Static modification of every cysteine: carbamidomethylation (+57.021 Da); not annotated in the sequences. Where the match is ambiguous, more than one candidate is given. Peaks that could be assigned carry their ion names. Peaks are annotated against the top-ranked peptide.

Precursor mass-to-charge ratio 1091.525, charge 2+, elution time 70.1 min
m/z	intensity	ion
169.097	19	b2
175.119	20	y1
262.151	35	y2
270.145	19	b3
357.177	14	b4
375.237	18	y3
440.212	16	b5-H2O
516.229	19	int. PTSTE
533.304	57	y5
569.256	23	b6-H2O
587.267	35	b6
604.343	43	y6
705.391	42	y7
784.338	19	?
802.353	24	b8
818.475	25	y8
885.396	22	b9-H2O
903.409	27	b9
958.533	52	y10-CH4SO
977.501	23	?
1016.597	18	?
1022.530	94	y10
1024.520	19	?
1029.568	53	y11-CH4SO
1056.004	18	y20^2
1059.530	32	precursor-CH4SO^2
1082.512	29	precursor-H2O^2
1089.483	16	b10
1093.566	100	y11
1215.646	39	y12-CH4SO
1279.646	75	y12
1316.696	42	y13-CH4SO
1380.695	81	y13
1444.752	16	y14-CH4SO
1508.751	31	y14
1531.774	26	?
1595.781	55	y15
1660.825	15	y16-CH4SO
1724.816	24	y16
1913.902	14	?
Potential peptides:
- APTSTESQTWAGM(+15.99)LTAGTISR (prob. 99%)
Modified residues: oxidation on M13 | Chemical formula: C91H148N26O34S | Matched intensity: 91% | Backbone bonds with an ion: 18 of 20 | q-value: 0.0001 | From protein: DUF4214 domain-containing protein (EHO51_00090, A0A3G8M069) | Residues: 2254-2274 | Observed mass: 2181.035 Da | Residues whose order the peaks leave open: G12-M13, G17-T18

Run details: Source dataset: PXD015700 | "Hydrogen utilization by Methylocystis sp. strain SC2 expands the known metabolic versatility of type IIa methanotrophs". Sample from Methylocystis hydrogenophila. enzyme=trypsin. Acquired on Q Exactive.